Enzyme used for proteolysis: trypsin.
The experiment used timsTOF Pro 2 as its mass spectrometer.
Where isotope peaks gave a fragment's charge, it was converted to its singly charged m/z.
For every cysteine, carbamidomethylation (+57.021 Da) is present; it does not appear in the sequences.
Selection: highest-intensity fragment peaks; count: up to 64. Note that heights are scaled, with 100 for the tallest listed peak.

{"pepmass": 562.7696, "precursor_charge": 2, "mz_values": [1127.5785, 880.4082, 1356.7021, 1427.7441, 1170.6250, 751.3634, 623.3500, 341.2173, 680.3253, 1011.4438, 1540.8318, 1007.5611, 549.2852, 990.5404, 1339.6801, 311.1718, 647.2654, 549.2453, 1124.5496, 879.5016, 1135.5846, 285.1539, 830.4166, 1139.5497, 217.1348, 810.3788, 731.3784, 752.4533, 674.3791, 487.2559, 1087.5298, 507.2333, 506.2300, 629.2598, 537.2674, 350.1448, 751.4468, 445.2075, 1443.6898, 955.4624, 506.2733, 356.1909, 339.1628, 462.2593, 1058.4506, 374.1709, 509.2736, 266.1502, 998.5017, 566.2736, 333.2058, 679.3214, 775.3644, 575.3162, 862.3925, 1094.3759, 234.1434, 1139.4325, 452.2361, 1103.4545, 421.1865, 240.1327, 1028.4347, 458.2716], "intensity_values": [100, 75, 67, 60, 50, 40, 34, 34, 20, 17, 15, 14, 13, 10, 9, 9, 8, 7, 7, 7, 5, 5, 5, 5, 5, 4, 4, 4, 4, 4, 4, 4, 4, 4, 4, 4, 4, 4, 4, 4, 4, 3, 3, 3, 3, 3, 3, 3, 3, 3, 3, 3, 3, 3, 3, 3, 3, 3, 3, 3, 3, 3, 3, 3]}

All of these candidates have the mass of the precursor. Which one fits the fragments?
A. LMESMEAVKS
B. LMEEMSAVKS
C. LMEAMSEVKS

Candidate C: LMEAMSEVKS.

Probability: 99%
Interpreted peaks: 217.1348: a2, 234.1434: y2, 374.1709: b3, 445.2075: b4, 462.2593: y4, 506.2300: y9++, 549.2852: y5, 680.3253: y6, 751.3634: y7, 862.3925: y8-H2O, 880.4082: y8, 1011.4438: y9